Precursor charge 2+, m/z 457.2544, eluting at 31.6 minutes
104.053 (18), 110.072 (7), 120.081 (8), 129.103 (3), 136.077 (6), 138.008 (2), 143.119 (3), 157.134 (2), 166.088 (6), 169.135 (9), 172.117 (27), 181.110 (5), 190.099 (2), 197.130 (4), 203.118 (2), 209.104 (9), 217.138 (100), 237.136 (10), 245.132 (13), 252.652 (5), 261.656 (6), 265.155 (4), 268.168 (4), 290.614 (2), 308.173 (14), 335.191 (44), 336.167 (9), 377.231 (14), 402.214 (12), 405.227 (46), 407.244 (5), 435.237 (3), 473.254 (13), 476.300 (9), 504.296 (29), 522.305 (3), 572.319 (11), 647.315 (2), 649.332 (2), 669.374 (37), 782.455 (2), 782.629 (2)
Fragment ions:
  166.088 y1
  265.155 y2
  402.214 y3
  473.254 y4
  572.319 y5
  669.374 y6
  335.191 y6++
  782.455 y7
  245.132 b2
  217.138 a2
  169.135 int. PV-CO
  181.110 int. AH-CO
  197.130 int. PV
  209.104 int. AH
  237.136 int. HV
  268.168 int. PVA
  308.173 int. VAH
  405.227 int. PVAH
  407.244 int. VAHV
  504.296 int. PVAHV
  104.053 immonium M
  110.072 immonium H
  120.081 immonium F
Peptide candidates:
1. MLPVAHVF (confident)
Error: +5.6 ppm
Intensity explained: 80%
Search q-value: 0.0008
Source protein: Chemotaxis protein CheA (SAMN02745219_02756, A0A1M6K131)
Neutral mass: 912.494 Da
Cleavage: one end was not made by the enzyme
Order not shown by the fragments: none

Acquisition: Organism(s): Desulfofundulus sp. TPOSR. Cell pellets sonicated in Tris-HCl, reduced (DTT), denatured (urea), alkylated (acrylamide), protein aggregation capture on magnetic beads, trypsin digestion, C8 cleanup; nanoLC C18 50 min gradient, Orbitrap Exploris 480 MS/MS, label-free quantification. The sample: strain: TPOSR (DSM 110707); genome: GCF_011393055.1; material: cells; treatment: lactate (20 mM) as electron donor; time: mid-exponential phase. Protein cleavage by trypsin. Fragmentation by HCD; spectra measured on Orbitrap Exploris 480.